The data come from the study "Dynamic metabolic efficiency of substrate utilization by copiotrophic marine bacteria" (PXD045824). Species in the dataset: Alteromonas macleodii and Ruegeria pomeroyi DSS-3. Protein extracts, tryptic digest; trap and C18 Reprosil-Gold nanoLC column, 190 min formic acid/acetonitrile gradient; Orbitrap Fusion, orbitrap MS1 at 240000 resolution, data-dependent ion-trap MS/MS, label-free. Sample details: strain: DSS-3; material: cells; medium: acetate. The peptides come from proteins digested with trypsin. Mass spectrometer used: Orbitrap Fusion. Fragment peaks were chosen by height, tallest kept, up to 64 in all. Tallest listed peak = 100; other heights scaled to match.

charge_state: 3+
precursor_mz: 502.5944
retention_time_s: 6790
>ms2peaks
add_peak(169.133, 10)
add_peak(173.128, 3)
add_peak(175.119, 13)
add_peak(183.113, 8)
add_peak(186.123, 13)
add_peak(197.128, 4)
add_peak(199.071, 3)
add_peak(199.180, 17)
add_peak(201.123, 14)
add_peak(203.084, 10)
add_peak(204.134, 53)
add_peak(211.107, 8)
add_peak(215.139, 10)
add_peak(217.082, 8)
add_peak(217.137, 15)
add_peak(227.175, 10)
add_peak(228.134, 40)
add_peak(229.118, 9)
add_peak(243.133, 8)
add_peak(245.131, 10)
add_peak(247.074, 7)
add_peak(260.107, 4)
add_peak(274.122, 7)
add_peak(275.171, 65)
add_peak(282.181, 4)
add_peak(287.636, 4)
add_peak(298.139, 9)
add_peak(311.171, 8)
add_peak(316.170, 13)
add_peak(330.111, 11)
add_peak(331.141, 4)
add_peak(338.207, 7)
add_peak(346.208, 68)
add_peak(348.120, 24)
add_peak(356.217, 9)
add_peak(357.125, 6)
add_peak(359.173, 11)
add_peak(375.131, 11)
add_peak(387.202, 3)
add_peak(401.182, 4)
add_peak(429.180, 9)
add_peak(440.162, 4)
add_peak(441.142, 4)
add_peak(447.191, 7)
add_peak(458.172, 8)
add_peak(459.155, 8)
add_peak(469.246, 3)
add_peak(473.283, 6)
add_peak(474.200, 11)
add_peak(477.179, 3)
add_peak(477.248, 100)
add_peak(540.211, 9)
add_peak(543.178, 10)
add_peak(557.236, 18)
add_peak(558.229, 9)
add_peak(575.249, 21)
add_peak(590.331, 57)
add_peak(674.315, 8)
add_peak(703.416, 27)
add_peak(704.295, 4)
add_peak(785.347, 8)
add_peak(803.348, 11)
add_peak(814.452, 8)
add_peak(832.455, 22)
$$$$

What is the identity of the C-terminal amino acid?
Lysine (K)

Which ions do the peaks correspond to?
173.128: internal-TV-CO; 183.113: internal-TV-H2O; 186.123: y2-H2O; 199.071: internal-DT-H2O; 199.180: internal-LL-CO; 201.123: internal-TV; 203.084: internal-MA; 204.134: y2; 211.107: b2-NH3; 215.139: internal-EL-CO; 217.082: internal-DT; 217.137: internal-LM-CO; 227.175: internal-LL; 228.134: b2; 229.118: internal-VE; 243.133: internal-EL; 245.131: internal-LM; 247.074: internal-MD; 260.107: internal-QM; 274.122: internal-MAA; 275.171: y3; 316.170: internal-LMA; 330.111: internal-MDT-H2O; 331.141: internal-MAAG; 338.207: internal-ELL-H2O; 346.208: y4; 348.120: internal-MDT; 356.217: internal-ELL; 359.173: b3; 375.131: internal-QMD; 387.202: internal-LMAA; 447.191: internal-MDTV; 474.200: b4; 477.248: y5; 557.236: b5-H2O; 575.249: b5; 590.331: y6; 674.315: b6; 703.416: y7; 785.347: b7-H2O; 814.452: y8-H2O; 832.455: y8

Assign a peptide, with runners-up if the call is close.
* VQMDTVELLMAAGK (prob. 0.99)

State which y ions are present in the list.
y2, y3, y4, y5, y6, y7 and y8.

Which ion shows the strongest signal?
mz=477.248; ion=y5; description=the last 5 residues (MAAGK), charge 1+

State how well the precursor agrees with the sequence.
-1.0 ppm, based on a calculated m/z of 502.5949.

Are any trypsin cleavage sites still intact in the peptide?
Zero missed sites.